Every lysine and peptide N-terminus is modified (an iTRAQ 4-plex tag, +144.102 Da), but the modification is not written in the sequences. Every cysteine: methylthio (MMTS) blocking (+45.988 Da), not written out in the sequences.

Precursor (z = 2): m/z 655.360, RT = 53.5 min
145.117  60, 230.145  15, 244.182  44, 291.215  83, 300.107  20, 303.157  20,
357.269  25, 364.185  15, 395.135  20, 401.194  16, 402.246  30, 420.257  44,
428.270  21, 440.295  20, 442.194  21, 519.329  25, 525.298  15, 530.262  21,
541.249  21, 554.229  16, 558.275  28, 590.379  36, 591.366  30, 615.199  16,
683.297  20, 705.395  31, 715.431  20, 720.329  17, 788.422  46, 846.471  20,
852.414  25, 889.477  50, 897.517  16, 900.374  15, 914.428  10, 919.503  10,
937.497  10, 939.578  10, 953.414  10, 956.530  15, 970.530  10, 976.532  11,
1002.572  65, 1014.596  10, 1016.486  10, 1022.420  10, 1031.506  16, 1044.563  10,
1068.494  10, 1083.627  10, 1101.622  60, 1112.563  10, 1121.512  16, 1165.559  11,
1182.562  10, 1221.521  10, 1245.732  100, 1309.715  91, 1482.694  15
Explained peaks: 291.215 [y1], 420.257 [y2], 519.329 [y3], 705.395 [y5], 852.414 [y6], 244.182 [b1], 402.246 [y2-H2O], 889.477 [y7-CH4SO], 440.295 [b3-H2O]
Best hit: VLTM[+15.9949]DAVEK (very high)
PTMs: oxidation on M4 | Calculated monoisotopic mass: 1308.7203 Da | Share of listed intensity explained: 24% | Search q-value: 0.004 | Order not fixed by the main ion series: L2-T3, D5-A6

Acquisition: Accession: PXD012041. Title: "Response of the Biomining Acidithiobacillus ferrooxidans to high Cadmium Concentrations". Sampled organism(s): Acidithiobacillus ferrooxidans ATCC 53993. For digestion, trypsin was used. Which instrument? TripleTOF 5600.